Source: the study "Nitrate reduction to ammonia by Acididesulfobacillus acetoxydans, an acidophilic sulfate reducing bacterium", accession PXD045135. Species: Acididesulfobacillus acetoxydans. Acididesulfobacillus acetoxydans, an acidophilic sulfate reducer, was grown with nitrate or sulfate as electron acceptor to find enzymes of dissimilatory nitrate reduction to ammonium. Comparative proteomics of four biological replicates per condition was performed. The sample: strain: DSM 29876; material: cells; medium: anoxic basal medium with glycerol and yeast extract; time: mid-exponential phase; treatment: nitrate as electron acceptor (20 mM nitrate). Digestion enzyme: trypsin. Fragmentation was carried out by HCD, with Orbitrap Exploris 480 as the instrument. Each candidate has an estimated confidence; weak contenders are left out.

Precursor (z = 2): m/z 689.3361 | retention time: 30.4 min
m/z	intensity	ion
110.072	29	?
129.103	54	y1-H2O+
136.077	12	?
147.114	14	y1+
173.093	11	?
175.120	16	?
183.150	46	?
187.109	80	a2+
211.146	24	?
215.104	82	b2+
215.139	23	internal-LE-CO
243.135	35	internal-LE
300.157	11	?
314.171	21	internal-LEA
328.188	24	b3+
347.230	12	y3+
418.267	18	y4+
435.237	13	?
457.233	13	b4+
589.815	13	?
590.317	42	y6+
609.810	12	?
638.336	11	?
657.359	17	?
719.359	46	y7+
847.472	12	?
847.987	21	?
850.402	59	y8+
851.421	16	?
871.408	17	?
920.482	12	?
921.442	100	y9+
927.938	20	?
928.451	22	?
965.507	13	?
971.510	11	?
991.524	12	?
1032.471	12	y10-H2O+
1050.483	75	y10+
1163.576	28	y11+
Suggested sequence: DVLEAMEGDASLK, 0.99
Modifications: none | Formula: C57H96N14O23S | Error: +6.0 ppm | Matched intensity: 66% | Protein: Glycerol kinase (glpK, A0A8S0WKX7) | Position in protein: 389-401 | Species: Acididesulfobacillus acetoxydans | Precursor neutral mass: 1376.658 Da